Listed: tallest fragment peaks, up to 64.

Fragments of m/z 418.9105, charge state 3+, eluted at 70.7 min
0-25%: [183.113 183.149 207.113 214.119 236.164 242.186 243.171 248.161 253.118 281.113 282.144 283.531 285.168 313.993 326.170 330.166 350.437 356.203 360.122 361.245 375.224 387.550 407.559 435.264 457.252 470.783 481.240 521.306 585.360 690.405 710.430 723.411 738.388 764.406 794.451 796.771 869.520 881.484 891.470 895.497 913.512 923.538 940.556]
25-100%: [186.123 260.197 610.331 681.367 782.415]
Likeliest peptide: NVTAGARPIDLK
Estimated confidence: 99%
Competing matches: nothing close
Modified residues: none; Precursor mass error: +0.4 ppm; Share of listed intensity explained: 46%; Bonds covered: 6 of 11; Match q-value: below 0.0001; Source protein: Chaperonin GroEL (groEL, Q8KF02); Position in protein: 106-117; Protein's organism: Chlorobaculum tepidum
Annotated peaks: 186.123 (a2) | 214.119 (b2) | 242.186 (y2-H2O) | 243.171 (y2-NH3) | 260.197 (y2) | 285.168 (int(GAR)) | 326.170 (int(PID)) | 356.203 (int(AGAR)) | 375.224 (y3) | 435.264 (y8²⁺) | 470.783 (y9²⁺) | 521.306 (y10²⁺) | 585.360 (y5) | 869.520 (y8) | 923.538 (y9-NH3) | 940.556 (y9)

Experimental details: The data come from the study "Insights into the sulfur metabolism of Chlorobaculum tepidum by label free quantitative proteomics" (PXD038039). Derived from Chlorobaculum tepidum TLS. Experimental condition: material: whole cell lysate; time: 20 hours post incubation. The digest was prepared with trypsin. Fragmentation method: HCD.